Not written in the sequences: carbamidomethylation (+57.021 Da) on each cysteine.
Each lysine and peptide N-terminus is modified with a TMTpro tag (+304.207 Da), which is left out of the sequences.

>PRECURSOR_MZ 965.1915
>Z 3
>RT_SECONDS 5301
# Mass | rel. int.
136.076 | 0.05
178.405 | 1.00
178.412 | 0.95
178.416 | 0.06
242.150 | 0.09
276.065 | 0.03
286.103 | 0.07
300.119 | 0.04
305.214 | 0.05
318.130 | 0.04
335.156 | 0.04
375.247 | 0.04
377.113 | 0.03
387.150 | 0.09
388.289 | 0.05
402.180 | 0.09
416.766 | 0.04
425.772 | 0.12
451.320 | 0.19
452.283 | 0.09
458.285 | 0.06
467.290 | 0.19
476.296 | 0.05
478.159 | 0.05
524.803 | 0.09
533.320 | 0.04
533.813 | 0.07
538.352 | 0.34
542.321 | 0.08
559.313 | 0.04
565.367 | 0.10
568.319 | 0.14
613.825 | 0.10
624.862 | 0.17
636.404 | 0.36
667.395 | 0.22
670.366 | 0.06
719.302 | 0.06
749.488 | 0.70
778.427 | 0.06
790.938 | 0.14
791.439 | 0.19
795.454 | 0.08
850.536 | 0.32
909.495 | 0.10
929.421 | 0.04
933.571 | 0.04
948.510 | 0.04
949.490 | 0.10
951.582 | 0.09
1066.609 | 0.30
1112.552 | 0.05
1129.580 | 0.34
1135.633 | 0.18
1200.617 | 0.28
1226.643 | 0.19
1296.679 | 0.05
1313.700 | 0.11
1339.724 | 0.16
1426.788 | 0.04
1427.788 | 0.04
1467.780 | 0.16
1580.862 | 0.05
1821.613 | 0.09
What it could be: {"FLAITTDCLQILAYGNQESK": "65%", "FLAITTDCLQLLAYGNQESK": "35%"}
The I/L forms fit the peaks equally well.
Neutral mass: 2892.553 Da
Peak assignments for the first candidate: 136.076: imm(Y) | 242.150: internal LQ | 276.065: internal DC | 300.119: internal TTD-H2O | 305.214: tag ion | 318.130: internal TTD | 377.113: internal TDC | 402.180: internal CLQ | 451.320: y1 | 452.283: b1 | 478.159: internal TTDC | 538.352: y2 | 565.367: b2 | 636.404: b3 | 667.395: y3 | 749.488: b4 | 778.427: y4-NH3 | 795.454: y4 | 850.536: b5 | 909.495: y5 | 933.571: b6-H2O | 948.510: y6-H2O | 949.490: y6-NH3 | 951.582: b6 | 1066.609: b7 | 1112.552: y7-NH3 | 1129.580: y7 | 1200.617: y8 | 1226.643: b8 | 1296.679: y9-NH3 | 1313.700: y9 | 1339.724: b9 | 1426.788: y10 | 1427.788: y10 iso1 | 1467.780: b10 | 1580.862: b11

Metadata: This sample is of Homo sapiens origin. Sample details: strain: HCT116; material: cell lysate; extract: soluble fraction after 48-58 °C heat gradient; multiplexed treatments: water control, O-acetyl-ADP-ribose, ADP-ribose, nicotinamide, NAD, AMP (1 mM each). The protease here was trypsin. Recorded with HCD fragmentation (instrument: Orbitrap Fusion Lumos).